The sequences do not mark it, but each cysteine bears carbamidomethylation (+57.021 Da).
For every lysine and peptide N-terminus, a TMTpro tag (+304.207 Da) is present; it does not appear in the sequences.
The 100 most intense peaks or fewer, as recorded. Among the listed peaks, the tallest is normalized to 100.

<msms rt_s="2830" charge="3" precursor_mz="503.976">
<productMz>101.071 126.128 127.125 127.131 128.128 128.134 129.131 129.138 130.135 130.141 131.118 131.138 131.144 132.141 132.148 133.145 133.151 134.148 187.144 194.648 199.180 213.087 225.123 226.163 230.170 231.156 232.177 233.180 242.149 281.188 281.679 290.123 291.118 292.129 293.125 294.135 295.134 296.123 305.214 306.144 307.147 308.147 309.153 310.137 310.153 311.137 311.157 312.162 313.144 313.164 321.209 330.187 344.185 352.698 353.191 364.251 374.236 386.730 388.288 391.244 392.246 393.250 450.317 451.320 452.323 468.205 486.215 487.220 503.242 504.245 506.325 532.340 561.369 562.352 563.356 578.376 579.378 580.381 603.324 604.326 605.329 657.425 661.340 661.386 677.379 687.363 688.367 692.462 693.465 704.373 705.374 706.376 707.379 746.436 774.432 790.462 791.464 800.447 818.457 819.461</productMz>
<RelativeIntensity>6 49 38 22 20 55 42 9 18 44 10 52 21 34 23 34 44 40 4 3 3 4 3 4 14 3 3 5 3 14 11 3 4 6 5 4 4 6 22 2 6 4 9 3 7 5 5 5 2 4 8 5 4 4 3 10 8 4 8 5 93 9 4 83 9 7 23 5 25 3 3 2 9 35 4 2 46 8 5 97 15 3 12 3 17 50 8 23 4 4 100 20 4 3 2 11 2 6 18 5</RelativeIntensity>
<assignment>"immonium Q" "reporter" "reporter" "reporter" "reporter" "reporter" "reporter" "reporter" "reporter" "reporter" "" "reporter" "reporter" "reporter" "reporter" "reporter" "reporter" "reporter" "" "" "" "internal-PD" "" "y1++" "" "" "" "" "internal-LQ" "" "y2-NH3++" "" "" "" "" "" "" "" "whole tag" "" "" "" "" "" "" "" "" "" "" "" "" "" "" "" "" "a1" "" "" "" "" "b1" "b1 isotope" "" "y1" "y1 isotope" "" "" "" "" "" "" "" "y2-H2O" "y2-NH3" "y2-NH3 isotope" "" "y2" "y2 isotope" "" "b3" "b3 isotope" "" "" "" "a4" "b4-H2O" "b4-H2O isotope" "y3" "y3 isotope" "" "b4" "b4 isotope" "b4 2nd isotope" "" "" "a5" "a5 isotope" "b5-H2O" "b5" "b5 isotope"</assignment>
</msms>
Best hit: SPDTILQK, high, 99%
Modified residues: only the fixed ones; Chemical formula: C55[13C]14H118N12[15N]4O20; Calculated mass: 1508.9059 Da; Explained intensity: 81%; Cleavages seen: 6 of 7; Organism: Homo sapiens; Precursor neutral mass: 1508.906 Da

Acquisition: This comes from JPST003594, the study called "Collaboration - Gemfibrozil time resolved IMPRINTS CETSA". Organism of origin: Homo sapiens. The sample: strain: PC3; fraction: 12. Enzymatic digestion was performed using trypsin. Instrument: Q Exactive (fragmentation by HCD).